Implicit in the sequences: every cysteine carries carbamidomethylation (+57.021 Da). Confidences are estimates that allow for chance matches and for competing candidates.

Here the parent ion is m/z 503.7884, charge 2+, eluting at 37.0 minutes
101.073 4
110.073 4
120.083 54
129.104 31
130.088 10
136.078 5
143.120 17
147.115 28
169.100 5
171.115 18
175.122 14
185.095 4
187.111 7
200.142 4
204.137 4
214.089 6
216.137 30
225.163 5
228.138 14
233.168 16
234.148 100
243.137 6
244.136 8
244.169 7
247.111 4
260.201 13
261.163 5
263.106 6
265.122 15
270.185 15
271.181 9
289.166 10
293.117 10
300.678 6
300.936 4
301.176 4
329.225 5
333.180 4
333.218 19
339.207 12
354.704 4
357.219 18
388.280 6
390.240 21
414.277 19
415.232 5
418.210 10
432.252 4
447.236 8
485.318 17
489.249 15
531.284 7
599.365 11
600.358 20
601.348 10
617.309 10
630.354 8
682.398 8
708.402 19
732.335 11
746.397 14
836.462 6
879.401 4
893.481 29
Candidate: IGGAPYSTLK, firm
Modifications: none
Molecular formula: C46H75N11O14
Monoisotopic mass: 1005.5495 Da
Mass error: +12.7 ppm
Intensity explained: 24%
Bonds covered: 6 of 9
Observed mass: 1005.562 Da
Residues the ladder does not order: P5-T8
Assignments: y1-H2O 129.104, y1-NH3 130.088, immonium Y 136.078, a2 143.120, y1 147.115, b2 171.115, a3 200.142, b3 228.138, y2 260.201, y6(2+) 354.704, y6 708.402, y8 836.462, y9 893.481

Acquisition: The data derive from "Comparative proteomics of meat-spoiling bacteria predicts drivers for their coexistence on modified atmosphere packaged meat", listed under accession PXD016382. Experimental condition: material: bacterial cells; medium: meat simulation medium; time: exponential growth phase. Peptides were generated by digestion with trypsin. Mass spectrometer Q Exactive HF-X, fragmentation HCD.